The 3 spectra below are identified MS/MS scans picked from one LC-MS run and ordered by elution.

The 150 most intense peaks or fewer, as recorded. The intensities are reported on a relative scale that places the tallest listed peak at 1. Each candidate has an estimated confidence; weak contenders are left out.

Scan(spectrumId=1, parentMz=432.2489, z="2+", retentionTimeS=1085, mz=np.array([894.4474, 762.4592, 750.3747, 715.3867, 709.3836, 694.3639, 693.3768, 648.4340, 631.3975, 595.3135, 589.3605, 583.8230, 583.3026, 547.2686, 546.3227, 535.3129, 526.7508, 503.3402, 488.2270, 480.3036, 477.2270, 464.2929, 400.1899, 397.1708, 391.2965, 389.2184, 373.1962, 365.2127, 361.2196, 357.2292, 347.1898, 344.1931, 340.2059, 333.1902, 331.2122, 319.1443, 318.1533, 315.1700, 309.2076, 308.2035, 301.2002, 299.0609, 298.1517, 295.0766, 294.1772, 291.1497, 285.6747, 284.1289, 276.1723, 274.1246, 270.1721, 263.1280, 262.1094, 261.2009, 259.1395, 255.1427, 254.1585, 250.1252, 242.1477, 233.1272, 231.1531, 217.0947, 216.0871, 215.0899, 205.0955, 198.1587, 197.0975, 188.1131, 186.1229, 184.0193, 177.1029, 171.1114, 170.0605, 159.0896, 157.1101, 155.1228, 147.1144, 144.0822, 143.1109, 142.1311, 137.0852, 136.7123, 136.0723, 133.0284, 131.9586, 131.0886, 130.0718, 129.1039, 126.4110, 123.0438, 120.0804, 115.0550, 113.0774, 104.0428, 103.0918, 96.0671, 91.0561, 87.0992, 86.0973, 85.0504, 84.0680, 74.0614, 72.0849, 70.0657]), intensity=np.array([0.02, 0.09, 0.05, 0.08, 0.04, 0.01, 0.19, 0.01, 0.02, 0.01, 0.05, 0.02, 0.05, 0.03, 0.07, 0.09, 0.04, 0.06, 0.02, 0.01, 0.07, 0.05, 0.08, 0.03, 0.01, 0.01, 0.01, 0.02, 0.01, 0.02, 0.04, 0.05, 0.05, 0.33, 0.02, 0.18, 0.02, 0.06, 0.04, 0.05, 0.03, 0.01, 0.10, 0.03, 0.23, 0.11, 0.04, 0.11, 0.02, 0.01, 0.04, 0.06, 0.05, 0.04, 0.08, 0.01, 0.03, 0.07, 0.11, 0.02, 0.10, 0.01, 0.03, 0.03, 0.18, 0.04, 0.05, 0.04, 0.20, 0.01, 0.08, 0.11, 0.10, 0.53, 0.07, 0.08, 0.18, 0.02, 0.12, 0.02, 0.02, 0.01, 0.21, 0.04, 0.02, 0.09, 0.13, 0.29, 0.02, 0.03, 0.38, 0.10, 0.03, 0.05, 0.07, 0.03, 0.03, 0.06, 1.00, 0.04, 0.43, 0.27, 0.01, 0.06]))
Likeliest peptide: TGGIAGLFK [90%]
Species: Apis mellifera | Stretches of unproven order: G2-A5, G6-F8
Identified fragments:
ion	m/z
imm L/I	86.0973
imm F	120.0804
y1-H2O	129.1039
a1	74.0614
y1	147.1144
GIA internal	242.1477
y8	762.4592
imm L/I isotope	87.0992
y4	464.2929
y6-NH3	631.3975
y2-H2O	276.1723
AGLF internal	389.2184

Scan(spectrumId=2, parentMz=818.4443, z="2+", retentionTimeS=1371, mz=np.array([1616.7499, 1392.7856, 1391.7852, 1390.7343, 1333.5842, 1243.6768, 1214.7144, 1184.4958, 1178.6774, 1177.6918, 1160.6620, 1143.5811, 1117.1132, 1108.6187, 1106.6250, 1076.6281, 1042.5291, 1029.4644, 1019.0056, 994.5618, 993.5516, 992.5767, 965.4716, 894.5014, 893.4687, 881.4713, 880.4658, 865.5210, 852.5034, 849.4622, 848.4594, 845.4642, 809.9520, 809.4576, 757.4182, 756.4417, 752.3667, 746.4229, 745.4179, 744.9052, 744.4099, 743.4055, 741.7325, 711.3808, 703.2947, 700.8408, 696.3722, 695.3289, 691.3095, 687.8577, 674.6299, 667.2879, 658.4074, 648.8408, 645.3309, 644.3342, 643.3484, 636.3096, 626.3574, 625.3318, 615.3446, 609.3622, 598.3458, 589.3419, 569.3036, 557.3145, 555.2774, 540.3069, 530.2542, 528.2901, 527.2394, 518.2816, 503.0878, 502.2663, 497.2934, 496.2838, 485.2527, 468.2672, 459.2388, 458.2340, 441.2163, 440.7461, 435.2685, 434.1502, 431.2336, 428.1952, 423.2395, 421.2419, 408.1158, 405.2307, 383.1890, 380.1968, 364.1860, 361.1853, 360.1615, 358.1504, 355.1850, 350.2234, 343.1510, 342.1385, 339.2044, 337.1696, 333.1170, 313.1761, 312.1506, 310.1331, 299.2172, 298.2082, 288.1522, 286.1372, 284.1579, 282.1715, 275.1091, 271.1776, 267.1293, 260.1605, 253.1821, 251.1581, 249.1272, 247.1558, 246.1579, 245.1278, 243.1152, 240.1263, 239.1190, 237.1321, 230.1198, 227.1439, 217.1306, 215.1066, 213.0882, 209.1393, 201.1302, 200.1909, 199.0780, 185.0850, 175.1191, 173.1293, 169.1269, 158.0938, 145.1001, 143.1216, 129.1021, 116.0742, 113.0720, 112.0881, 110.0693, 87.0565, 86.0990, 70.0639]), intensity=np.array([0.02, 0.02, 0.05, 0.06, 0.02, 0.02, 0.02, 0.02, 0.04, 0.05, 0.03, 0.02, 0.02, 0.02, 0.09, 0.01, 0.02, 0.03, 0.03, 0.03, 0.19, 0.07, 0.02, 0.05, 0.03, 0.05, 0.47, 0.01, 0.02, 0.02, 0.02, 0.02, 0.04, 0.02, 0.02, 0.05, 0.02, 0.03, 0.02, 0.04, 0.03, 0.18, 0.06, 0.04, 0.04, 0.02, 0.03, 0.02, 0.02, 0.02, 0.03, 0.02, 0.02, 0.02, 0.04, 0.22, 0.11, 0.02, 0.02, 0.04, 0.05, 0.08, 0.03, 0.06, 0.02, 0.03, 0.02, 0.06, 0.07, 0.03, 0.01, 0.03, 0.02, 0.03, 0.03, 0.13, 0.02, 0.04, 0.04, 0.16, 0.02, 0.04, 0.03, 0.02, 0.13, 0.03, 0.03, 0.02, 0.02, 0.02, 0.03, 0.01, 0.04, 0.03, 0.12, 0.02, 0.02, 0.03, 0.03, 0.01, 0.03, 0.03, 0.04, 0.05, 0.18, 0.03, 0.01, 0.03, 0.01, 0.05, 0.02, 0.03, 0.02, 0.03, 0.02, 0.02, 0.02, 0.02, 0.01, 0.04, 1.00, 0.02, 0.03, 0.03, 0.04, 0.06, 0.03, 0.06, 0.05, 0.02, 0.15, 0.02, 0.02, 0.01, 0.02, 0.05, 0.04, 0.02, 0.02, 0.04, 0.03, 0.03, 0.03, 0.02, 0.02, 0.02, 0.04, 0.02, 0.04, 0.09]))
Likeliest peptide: FPDVALIHVSVPDAR [99%]
Species: Apis mellifera | Stretches of unproven order: none
Identified fragments:
ion	m/z
y2	246.1579
y8	880.4658
y6	644.3342
y9	993.5516
y7	743.4055
y4	458.2340
PD internal	213.0882
PDVAL internal	496.2838
b3	360.1615
b6	643.3484
imm P	70.0639
y10	1106.6250
PDVALI internal	609.3622
b9	992.5767
b5	530.2542
b10(2+)	540.3069
b13	1390.7343
y11(2+)	589.3419
HV internal	237.1321
a6	615.3446
a2	217.1306
DVA internal	286.1372
b7	756.4417
y11	1177.6918
y13	1391.7852
y8 isotope	881.4713
imm H	110.0693
precursor-NH3(2+)	809.9520
y1	175.1191
b11	1178.6774
y14(2+)	744.9052
b6-H2O	625.3318
imm L/I	86.0990
y1-NH3	158.0938
y6 isotope	645.3309
y4 isotope	459.2388
y8(2+)	440.7461
y9 isotope	994.5618
a5	502.2663
PDVA internal	383.1890
b11-H2O	1160.6620
y13(2+)	696.3722
y3	361.1853
HVSV internal	423.2395
y5	557.3145
y7 isotope	744.4099
b8	893.4687
ALIH internal	435.2685
y9(2+)	497.2934
IHV internal	350.2234
precursor-H2O(2+)	809.4576
imm R-NH3	112.0881
SVP internal	284.1579
y13 isotope	1392.7856
y13-NH3(2+)	687.8577
y14(2+) isotope	745.4179
b2	245.1278
HV-CO internal	209.1393
DV internal	215.1066
b4-H2O	441.2163
b3-H2O	342.1385

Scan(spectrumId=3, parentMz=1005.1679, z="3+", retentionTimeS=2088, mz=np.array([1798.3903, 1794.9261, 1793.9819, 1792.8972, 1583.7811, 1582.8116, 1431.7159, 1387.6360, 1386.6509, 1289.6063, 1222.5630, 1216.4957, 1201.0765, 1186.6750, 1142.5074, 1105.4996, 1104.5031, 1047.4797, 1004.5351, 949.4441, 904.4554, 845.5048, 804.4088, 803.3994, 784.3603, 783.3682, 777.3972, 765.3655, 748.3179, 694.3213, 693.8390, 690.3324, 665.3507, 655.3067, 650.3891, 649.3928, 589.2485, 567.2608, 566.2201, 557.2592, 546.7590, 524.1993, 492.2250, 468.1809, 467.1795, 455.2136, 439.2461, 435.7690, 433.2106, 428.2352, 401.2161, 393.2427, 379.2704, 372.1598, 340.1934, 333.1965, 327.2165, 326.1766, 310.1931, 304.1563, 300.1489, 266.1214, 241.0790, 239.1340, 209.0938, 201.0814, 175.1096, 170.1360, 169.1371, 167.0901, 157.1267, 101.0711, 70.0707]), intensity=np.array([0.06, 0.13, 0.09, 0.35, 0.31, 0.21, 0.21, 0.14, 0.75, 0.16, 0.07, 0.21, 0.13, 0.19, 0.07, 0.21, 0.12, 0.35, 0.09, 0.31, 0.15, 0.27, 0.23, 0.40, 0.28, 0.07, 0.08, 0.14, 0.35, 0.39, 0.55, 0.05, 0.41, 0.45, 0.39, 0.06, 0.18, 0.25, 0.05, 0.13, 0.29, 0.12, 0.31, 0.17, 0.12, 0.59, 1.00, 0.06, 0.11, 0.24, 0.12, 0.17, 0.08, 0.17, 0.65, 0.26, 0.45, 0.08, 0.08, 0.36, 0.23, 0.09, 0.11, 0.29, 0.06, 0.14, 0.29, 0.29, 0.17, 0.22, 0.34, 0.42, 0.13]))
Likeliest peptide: AEQPEEVPIEVPLPVPLEEDIAWEER [90%]
Species: Apis mellifera | Stretches of unproven order: A1-E2, Q3-V7, P8-V11, P12-L13, P14-V15, L17-E18, E19-D20, A22-W23, E25-R26
Identified fragments:
ion	m/z
y11	1386.6509
PIE internal	340.1934
PEEV internal	455.2136
y11(2+)	693.8390
imm Q	101.0711
PEEVPI internal	665.3507
y6	803.3994
y2	304.1563
y8	1047.4797
y15	1792.8972
y6 isotope	804.4088
b10-NH3	1105.4996
b13	1431.7159
y13	1582.8116
y10	1289.6063
b2	201.0814
y11 isotope	1387.6360
b7-H2O	765.3655
b10-H2O	1104.5031
y3	433.2106
EVP internal	326.1766
b7	783.3682
PIEVPL internal	649.3928
y5	690.3324

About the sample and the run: Biological source: Apis mellifera. The study catalogues the proteins of honeybee sperm. Sperm was separated from seminal fluid of pooled ejaculates from sexually mature males and analysed by 2D PAGE with LC-MS of spots and by gel-free MudPIT. Sample conditions: material: sperm; time: adult male, 2-3 weeks after emergence; method: MudPIT, strong cation exchange then C18, Agilent QTOF. The peptides come from proteins digested with trypsin.